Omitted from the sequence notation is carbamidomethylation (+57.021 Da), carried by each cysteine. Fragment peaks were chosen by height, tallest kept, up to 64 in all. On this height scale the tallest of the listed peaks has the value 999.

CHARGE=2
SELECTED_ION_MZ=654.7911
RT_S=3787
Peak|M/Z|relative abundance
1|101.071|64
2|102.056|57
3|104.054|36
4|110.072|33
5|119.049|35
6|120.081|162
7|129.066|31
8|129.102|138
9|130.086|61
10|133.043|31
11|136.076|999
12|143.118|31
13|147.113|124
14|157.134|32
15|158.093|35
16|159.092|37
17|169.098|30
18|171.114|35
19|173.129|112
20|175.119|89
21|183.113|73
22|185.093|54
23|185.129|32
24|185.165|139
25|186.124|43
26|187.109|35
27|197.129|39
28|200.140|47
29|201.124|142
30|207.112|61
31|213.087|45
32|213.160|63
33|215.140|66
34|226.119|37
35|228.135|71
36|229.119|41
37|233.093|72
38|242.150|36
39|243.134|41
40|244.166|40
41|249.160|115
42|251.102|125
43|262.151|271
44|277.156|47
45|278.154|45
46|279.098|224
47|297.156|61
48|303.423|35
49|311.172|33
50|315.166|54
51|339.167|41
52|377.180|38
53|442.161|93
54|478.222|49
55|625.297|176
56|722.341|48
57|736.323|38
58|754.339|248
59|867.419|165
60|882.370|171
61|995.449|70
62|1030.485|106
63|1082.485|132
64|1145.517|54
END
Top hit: YDYLEFTDSR
Conf.: high
Formula: C59H81N13O21 | Precursor error: +0.5 ppm | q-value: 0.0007
Ions assigned:
175.119	y1+
262.151	y2+
377.180	y3+
478.222	y4+
625.297	y5+
754.339	y6+
867.419	y7+
1030.485	y8+
1145.517	y9+
279.098	b2+
442.161	b3+
158.093	y1-NH3+
736.323	y6-H2O+
251.102	a2+
215.140	LE-CO internal
243.134	LE internal
249.160	YL-CO internal
277.156	YL internal
102.056	immonium E
120.081	immonium F
136.076	immonium Y

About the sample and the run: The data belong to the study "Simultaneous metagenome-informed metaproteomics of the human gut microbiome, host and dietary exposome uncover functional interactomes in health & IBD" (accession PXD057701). The study covers Homo sapiens and Mus musculus. Digestion protease: trypsin. Note that fragmentation was by HCD.